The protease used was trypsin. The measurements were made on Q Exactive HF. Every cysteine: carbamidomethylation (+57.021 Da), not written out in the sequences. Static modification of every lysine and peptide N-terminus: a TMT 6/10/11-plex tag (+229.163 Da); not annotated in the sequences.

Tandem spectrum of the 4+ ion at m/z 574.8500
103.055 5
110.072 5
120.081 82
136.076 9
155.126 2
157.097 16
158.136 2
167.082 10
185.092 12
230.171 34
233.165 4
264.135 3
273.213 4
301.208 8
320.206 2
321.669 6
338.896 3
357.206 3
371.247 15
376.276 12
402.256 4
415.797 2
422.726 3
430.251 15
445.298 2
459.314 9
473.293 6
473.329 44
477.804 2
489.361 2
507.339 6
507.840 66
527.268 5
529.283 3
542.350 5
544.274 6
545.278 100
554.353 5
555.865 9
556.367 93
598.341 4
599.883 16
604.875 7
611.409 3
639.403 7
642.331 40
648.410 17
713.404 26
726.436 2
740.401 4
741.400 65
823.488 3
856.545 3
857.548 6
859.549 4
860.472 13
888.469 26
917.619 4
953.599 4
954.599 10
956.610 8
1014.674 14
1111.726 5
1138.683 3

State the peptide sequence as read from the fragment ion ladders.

The 4+ precursor at m/z 574.8500 corresponds to a neutral mass of 2295.371 Da.

y ions in order from the C-terminus, measured from water plus a proton (19.018):
y1 376.276: +357.258 = K(+229.16)
y2 473.329: +97.053 = P
y4 917.619: +444.290 = perhaps K(+229.16) + S (order unknown)
y5 1014.674: +97.055 = P
y6 1111.726: +97.052 = P
Remainder from the last y ion to MH+: 1184.65 = a gap, left open

b series | from N-terminus | start H+ (1.007):
b1 301.208: +300.201 = A with the terminal +229.16
b2 430.251: +129.043 = E
b3 545.278: +115.027 = D
b4 642.331: +97.053 = P
b5 741.400: +99.069 = V
b6 888.469: +147.069 = F

b 888.469 plus y 1111.726 differs from the neutral mass plus two protons by 297.19 = a gap, left open

Partial sequence: AEDPVF[gap 297.19]PP[gap 444.290]PK.

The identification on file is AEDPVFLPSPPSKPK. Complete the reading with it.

297.19: LPS, 297.169 by calculation
444.290: SK[+229.1629], 444.290 by calculation
Peptide mass: 2295.345 Da (calculated).

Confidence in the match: 90%
Ion assignments:
imm(F)	120.081
internal PS-28	157.097
internal PS-18	167.082
internal PS	185.092
cleaved tag	230.171
a_1	273.213
b_1	301.208
y_5^3	338.896
y_6^3	371.247
y_1	376.276
a_2	402.256
y_3^2	415.797
b_2	430.251
internal SK	445.298
y_4^2	459.314
y_2	473.329
y_5^2	507.840
b_3-18	527.268
internal PSK	542.350
b_3	545.278
y_6^2	556.367
y_7^2	599.883
y_8-18^2	639.403
b_4	642.331
y_8^2	648.410
a_5	713.404
b_5	741.400
internal PSPPSK	823.488
a_6	860.472
b_6	888.469
y_4	917.619
y_5	1014.674
y_6	1111.726